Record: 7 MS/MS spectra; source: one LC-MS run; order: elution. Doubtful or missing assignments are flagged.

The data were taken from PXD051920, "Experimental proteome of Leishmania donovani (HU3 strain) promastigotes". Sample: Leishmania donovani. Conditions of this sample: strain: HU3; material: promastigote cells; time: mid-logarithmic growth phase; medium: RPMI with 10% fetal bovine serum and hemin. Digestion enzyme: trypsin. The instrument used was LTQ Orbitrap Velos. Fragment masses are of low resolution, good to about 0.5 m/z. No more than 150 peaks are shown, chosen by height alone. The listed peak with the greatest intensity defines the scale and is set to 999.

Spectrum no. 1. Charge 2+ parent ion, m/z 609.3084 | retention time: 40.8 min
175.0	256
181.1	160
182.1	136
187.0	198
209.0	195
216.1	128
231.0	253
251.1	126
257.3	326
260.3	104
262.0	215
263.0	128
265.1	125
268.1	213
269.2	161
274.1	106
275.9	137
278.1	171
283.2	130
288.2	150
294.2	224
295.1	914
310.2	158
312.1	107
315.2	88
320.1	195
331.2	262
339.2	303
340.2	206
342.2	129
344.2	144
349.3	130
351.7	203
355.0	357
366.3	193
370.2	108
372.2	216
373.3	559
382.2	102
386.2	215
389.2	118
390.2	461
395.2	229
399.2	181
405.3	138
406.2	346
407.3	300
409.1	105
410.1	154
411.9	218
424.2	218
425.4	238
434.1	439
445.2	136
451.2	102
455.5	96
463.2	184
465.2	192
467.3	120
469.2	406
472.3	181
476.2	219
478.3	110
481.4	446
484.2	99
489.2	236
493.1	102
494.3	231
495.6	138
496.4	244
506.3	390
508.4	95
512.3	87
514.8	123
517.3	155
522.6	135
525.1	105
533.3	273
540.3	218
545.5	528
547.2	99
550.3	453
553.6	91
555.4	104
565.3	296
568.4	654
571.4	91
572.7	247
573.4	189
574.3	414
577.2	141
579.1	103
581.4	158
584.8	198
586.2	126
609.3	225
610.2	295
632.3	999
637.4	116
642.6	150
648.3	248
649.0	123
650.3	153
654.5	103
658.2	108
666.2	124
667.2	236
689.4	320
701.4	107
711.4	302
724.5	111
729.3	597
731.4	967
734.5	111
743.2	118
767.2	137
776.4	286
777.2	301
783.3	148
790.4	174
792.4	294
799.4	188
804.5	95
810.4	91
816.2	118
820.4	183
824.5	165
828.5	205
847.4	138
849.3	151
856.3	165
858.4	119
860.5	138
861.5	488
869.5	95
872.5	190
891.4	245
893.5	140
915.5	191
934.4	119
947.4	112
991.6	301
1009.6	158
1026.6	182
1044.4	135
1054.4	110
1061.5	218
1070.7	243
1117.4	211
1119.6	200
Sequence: VGGGSEVE[Methyl]VNEK (0.90)
Elemental formula: C50H84N14O21 | Share of listed intensity explained: 13% | Cleavages seen: 7 of 11 | Stretches of unproven order: V1-G2, N10-K12
Fragment ions:
632.3 y5
731.4 y6
729.3 b8
390.2 y3
489.2 y4
1061.5 y10
828.5 b9
860.5 y7
586.2 b7
947.4 y8
810.4 b9-H2O

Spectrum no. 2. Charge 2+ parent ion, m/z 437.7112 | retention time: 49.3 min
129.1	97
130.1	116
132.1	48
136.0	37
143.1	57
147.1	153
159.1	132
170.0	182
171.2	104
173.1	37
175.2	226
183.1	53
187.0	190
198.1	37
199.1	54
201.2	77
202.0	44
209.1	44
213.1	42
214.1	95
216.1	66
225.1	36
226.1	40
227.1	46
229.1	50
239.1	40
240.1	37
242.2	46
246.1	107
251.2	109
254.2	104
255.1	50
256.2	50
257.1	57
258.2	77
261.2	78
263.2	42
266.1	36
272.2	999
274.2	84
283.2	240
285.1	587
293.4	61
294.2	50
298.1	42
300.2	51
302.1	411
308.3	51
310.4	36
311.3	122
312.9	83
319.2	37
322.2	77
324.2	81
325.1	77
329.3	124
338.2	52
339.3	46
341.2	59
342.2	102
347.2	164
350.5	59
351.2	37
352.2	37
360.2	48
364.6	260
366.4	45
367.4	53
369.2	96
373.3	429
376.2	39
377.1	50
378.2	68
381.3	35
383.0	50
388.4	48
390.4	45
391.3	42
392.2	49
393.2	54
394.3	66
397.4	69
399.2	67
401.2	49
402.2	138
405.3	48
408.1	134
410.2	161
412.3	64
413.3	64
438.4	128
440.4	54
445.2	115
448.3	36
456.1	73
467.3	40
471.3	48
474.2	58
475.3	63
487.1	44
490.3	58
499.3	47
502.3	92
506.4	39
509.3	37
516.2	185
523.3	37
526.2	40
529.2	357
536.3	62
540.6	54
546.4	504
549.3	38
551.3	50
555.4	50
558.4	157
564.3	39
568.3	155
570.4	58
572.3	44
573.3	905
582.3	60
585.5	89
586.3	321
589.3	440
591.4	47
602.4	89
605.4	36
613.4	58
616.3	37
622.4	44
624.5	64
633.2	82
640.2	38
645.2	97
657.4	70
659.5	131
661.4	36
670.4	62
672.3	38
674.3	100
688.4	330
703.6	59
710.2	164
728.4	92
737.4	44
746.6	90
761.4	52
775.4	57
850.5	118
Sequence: WDGE[Methyl]TPR (0.90)
Elemental formula: C38H55N11O13 | Share of listed intensity explained: 25% | Cleavages seen: 6 of 6 | Stretches of unproven order: none
Fragment ions:
272.2 y2
573.3 y5
373.3 y3
302.1 b2
688.4 y6
175.2 y1
516.2 y4
254.2 y2-H2O
502.3 b4
274.2 a2
670.4 y6-H2O
341.2 b3-H2O

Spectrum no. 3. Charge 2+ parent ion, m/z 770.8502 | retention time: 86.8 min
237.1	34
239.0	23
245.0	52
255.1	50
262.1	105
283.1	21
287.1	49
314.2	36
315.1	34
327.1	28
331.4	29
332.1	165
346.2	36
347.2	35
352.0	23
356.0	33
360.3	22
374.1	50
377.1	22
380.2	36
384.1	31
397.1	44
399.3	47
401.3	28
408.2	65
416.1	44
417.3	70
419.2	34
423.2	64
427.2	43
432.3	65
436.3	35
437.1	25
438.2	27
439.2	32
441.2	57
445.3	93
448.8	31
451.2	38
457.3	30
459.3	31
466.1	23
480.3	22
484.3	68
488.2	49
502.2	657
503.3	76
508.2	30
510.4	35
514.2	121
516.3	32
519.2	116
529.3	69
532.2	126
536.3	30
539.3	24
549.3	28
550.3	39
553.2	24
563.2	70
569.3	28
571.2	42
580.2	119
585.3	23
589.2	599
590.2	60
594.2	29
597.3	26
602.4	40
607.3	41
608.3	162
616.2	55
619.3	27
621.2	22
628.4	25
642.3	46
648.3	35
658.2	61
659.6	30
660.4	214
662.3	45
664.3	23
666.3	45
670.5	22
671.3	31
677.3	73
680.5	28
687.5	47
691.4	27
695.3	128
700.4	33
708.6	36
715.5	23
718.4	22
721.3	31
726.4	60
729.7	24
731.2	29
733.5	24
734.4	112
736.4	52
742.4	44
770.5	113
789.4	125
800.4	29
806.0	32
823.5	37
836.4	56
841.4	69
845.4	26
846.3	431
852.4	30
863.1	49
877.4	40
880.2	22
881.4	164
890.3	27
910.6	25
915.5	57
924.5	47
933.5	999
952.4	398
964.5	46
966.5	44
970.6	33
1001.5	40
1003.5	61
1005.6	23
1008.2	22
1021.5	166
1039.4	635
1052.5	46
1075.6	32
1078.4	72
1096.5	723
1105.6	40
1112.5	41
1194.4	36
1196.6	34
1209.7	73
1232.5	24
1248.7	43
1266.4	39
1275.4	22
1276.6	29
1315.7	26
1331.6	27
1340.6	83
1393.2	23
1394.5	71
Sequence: AEMLYSGEASPE[Methyl]DK (0.85)
Elemental formula: C65H101N15O26S | Share of listed intensity explained: 57% | Cleavages seen: 11 of 13 | Stretches of unproven order: A1-E2, P11-E12
Fragment ions:
933.5 y9
1096.5 y10
502.2 y4
1039.4 b10
589.2 y5
846.3 y8
952.4 b9
660.4 y6
1021.5 b10-H2O
332.1 b3
881.4 b8
608.3 b5
695.3 b6
789.4 y7
580.2 a5
734.4 b7-H2O
262.1 y2
445.3 b4
1340.6 y12
503.3 y4 isotope
677.3 b6-H2O
1078.4 y10-H2O
1394.5 b13
915.5 y9-H2O
427.2 b4-H2O
314.2 b3-H2O

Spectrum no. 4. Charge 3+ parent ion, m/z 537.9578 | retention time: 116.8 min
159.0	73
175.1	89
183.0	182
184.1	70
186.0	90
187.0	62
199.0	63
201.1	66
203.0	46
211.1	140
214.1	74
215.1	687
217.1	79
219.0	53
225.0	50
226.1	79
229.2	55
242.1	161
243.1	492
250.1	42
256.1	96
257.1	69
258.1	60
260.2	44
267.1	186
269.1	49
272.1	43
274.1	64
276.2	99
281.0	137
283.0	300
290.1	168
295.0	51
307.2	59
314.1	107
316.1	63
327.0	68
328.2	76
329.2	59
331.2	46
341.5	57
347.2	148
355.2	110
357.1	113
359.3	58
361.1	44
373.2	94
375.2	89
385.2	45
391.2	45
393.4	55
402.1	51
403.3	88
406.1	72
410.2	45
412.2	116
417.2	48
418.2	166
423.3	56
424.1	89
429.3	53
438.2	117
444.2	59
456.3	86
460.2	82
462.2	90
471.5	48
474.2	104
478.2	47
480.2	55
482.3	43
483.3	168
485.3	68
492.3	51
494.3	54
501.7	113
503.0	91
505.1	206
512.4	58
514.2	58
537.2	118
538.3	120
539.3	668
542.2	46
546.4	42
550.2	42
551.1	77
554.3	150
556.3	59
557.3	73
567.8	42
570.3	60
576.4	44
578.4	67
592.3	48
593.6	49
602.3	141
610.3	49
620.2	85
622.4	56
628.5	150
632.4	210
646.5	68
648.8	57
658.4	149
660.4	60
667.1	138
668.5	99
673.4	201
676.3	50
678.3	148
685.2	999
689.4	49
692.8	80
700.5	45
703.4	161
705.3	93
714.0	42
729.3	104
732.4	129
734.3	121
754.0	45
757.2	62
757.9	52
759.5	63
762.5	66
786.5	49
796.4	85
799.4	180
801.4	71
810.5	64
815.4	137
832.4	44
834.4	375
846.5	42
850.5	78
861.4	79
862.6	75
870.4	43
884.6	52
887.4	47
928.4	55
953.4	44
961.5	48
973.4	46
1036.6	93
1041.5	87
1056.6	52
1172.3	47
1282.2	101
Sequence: VE[Methyl]NAQFLEIAAQHK (0.90)
Elemental formula: C72H114N20O22 | Share of listed intensity explained: 23% | Cleavages seen: 8 of 13 | Stretches of unproven order: V1-E2, A4-Q5, E8-I9, Q12-K14
Fragment ions:
685.2 y12++
215.1 a2
243.1 b2
483.3 y4
242.1 y4++
703.4 b6
554.3 y5
628.5 y11++
412.2 y3
357.1 b3
796.4 y7
556.3 b5
1056.6 y9
410.2 b4-H2O

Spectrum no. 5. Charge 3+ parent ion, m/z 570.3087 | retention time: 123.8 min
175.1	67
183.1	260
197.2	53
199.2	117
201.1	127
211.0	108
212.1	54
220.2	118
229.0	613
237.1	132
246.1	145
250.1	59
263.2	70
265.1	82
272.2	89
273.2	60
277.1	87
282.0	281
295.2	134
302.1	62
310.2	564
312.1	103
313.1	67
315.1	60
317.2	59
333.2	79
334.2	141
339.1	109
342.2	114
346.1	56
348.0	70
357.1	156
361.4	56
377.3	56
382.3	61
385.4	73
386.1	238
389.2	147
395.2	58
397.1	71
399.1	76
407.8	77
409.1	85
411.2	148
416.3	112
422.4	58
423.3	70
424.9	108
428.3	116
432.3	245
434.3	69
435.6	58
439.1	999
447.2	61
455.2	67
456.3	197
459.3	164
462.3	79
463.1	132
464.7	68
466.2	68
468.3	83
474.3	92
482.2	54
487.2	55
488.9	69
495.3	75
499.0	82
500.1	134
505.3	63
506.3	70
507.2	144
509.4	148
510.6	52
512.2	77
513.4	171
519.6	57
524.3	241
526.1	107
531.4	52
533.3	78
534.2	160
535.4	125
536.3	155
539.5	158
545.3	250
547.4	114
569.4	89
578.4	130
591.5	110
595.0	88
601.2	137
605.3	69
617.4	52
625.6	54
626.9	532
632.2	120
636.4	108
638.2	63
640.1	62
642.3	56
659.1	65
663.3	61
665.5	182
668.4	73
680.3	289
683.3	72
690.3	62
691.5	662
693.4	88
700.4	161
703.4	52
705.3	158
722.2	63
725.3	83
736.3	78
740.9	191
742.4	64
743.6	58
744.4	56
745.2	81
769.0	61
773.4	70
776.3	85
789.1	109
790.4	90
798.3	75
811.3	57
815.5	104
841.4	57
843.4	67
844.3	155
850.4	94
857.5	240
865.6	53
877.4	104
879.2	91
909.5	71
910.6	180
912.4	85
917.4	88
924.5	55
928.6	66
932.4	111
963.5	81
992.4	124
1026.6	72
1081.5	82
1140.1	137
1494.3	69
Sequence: unassigned

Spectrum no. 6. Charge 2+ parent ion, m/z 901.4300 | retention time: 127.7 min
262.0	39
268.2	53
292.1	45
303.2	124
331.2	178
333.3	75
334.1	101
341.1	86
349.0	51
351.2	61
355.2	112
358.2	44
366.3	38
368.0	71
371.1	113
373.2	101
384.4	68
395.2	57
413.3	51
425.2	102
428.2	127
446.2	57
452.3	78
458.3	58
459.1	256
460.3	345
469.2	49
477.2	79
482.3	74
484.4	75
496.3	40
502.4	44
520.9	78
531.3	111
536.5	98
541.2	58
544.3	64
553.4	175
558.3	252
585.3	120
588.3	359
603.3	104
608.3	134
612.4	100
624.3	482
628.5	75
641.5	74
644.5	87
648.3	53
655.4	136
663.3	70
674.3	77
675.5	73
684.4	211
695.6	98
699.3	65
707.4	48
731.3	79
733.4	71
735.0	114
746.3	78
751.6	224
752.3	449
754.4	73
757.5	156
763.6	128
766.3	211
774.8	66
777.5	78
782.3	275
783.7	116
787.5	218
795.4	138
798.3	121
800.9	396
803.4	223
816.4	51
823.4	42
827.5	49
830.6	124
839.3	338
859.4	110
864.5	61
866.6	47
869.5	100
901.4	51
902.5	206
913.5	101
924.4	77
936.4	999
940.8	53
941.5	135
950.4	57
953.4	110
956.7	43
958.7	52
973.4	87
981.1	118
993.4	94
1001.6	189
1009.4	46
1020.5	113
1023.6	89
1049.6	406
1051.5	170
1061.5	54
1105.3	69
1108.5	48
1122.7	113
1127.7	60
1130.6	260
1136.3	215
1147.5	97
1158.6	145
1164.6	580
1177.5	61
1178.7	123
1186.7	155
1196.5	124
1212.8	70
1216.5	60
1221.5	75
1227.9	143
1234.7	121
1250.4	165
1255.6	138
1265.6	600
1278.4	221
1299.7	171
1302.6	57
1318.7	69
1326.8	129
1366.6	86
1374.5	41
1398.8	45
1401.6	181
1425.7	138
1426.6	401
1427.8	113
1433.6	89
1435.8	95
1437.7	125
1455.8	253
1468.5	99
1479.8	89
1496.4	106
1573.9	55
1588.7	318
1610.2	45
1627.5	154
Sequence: VIYC[Carbamidomethyl]TDLGQYEHFR as its M+1 isotope (0.99)
Elemental formula: C81H117N21O24S | Share of listed intensity explained: 25% | Cleavages seen: 8 of 13 | Stretches of unproven order: V1-I2, G8-Y10, H12-R14
Fragment ions:
936.4 y7
1265.6 y10
1164.6 y9
624.3 y10-H2O++
752.3 b6
1049.6 y8
588.3 y4
1588.7 y12
459.1 y3
1425.7 y11
1196.5 b10-NH3
1147.5 y9-NH3
733.4 y5-H2O
358.2 b3-H2O

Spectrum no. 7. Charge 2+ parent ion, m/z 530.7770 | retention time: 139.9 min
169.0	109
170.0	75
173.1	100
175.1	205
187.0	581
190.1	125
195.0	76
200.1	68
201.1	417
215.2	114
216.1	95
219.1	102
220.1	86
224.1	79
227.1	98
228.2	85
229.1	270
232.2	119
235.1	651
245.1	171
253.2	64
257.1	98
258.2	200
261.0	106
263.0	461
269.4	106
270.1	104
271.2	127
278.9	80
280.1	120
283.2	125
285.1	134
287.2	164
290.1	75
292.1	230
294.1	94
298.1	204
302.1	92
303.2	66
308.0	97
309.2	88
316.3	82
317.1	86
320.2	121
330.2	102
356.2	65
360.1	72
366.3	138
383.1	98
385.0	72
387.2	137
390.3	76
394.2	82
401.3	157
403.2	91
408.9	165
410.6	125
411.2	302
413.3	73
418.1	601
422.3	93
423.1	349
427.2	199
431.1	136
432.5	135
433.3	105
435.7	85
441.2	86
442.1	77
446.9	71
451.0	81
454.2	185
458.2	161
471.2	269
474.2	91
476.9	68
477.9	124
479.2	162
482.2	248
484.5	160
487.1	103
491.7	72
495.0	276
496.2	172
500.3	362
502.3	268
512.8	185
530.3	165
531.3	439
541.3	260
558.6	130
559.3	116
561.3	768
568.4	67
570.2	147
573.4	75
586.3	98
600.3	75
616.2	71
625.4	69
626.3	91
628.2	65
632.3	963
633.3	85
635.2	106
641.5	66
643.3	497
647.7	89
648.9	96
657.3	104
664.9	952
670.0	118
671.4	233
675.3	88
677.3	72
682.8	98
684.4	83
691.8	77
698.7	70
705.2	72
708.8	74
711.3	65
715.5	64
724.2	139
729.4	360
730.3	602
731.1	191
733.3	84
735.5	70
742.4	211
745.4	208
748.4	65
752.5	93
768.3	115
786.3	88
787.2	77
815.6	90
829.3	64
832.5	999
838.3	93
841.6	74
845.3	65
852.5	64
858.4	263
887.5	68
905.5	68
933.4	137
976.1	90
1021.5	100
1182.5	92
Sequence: DISLAE[Methyl]WGR (0.90)
Elemental formula: C47H73N13O15 | Share of listed intensity explained: 26% | Cleavages seen: 7 of 8 | Stretches of unproven order: D1-I2
Fragment ions:
832.5 y7
632.3 y5
561.3 y4
418.1 y3
643.3 b6
201.1 a2
500.3 b5
411.2 b4-H2O
229.1 b2
482.2 b5-H2O
745.4 y6
175.1 y1
298.1 b3-H2O
232.2 y2
633.3 y5 isotope
316.3 b3
625.4 b6-H2O
829.3 b7